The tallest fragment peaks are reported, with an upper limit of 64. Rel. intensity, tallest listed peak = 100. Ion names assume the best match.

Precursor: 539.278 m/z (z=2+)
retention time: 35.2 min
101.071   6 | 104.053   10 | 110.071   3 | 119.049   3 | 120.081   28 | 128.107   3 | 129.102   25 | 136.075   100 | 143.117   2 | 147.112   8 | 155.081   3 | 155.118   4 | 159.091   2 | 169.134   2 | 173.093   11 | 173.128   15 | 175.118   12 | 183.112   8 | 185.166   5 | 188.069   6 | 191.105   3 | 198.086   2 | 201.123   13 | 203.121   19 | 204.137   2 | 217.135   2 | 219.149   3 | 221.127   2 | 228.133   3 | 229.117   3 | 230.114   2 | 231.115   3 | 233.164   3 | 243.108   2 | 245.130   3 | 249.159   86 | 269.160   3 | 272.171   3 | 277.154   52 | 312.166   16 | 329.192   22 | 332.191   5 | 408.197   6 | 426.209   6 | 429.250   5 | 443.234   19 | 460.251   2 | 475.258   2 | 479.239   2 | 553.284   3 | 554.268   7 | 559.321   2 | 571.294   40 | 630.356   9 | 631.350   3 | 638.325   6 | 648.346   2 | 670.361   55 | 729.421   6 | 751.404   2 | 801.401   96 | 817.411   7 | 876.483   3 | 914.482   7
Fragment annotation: 136.075 (Y immonium), 801.401 (y7), 249.159 (a2), 670.361 (y6), 277.154 (b2), 571.294 (y5), 329.192 (y3), 203.121 (int(MV-CO)), 443.234 (y4), 312.166 (y3-NH3), 175.118 (y1), 104.053 (M immonium), 554.268 (y5-NH3), 914.482 (y8), 408.197 (b3), 101.071 (Q immonium), 426.209 (y4-NH3), 155.081 (int(PG)), 231.115 (int(MV)), 228.133 (int(VQ)), 245.130 (int(LM)), 217.135 (int(LM-CO)), 243.108 (int(QN))
Possible identities: {"YLMVQNPGR": "99%"}
PTMs: none
Calculated monoisotopic mass: 1076.5437 Da
Matched intensity: 72%
Bond coverage: 7 of 8
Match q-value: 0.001
Order not shown by the fragments: P7-G8

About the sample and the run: The proteins were cleaved with trypsin. These spectra were measured on Q Exactive.